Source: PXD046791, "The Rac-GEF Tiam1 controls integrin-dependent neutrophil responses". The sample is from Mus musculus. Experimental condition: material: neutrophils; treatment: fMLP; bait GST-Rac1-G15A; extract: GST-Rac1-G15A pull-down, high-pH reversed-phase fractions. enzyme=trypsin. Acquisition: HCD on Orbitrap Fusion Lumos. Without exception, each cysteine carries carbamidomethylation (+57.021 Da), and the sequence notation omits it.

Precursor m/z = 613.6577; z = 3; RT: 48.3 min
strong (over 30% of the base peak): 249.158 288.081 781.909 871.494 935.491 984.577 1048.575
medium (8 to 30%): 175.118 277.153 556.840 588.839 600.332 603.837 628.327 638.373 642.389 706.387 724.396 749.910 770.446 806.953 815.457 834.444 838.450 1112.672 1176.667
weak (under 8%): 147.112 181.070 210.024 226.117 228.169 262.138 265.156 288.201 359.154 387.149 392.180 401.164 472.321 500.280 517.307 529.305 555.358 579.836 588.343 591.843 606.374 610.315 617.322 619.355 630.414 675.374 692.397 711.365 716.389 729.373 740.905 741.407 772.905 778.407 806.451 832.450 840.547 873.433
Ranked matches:
* YIDGDVKLTQSM[Oxidation]AIIR	99%
Molecular formula: C80H135N21O26S
Cleavages seen: 13 of 15
From protein: Glutathione S-transferase class-mu 26 kDa isozyme (P08515)
Location: 58-73
Precursor neutral mass: 1837.951 Da
Peptide ends: one end was not made by the enzyme
Interpreted peaks:
175.118  y1
228.169  internal VK
249.158  a2
277.153  b2
288.081  internal DGD
288.201  y2
387.149  internal DGDV
392.180  b3
401.164  internal IDGD
472.321  y4
555.358  y5-CH4SO
556.840  y10-CH4SO^2
579.836  y10-H2O^2
588.839  y10^2
606.374  y11-CH4SO^2
619.355  y5
638.373  y11^2
642.389  y6-CH4SO
692.397  y13-CH4SO^2
706.387  y6
724.396  y13^2
749.910  y14-CH4SO^2
770.446  y7-CH4SO
772.905  y14-H2O^2
781.909  y14^2
806.451  y15-CH4SO^2
806.953  y15-CH4SO^2 iso1
834.444  y7
838.450  y15^2
871.494  y8-CH4SO
935.491  y8
984.577  y9-CH4SO
1048.575  y9
1112.672  y10-CH4SO
1176.667  y10